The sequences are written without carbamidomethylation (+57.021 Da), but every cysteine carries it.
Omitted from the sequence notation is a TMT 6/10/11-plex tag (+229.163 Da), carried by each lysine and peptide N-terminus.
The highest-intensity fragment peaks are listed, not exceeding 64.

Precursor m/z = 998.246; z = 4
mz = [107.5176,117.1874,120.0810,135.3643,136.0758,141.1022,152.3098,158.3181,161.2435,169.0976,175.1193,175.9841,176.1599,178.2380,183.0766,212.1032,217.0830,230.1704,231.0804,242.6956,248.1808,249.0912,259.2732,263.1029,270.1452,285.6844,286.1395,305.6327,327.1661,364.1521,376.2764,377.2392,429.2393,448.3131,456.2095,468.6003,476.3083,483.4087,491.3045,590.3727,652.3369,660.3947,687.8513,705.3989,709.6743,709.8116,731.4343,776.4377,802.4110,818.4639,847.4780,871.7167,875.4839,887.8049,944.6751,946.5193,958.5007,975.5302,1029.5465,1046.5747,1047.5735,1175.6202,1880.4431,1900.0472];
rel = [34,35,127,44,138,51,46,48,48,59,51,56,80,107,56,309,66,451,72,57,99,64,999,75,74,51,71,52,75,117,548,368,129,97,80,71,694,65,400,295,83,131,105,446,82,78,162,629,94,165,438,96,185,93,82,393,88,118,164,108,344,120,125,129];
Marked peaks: imm. F 120.0810, imm. Y 136.0758, internal PA-CO 141.1022, internal PA 169.0976, internal PN 212.1032, internal DT 217.0830, cleaved tag 230.1704, internal M[Oxidation]T-H2O 231.0804, internal M[Oxidation]T 249.0912, internal FD 263.1029, internal PAT 270.1452, internal ADV 286.1395, internal PATG 327.1661, internal TFD 364.1521, y1 376.2764, b1 377.2392, a2 448.3131, internal PATGE 456.2095, b2 476.3083, y2 491.3045, y3 590.3727, b4 660.3947, y4 705.3989, b5 731.4343, y5 776.4377, b6 818.4639, y6 847.4780, b7 875.4839, b8 946.5193, y7-NH3 958.5007, y7 975.5302, y8 1046.5747, b9 1047.5735, y9 1175.6202
Likeliest peptide: FVPSASGATFDTPNPATGETLM[Oxidation]TLYEAQAADVDK
How sure: 99%
Modifications: oxidation on M22
Elemental formula: C170[13C]8H275N39[15N]2O60S
Share of listed intensity explained: 70%
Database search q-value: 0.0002
Order taken from the database: P3-S4, F10-Y25

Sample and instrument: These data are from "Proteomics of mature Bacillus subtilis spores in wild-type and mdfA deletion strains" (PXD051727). In terms of species, the sample is from Bacillus subtilis PY79. Conditions of this sample: strain: PY79; material: mature spores; extract: high pH reversed-phase peptide fraction; fraction: 4. Peptides were generated by digestion with trypsin. Recorded on Orbitrap Fusion.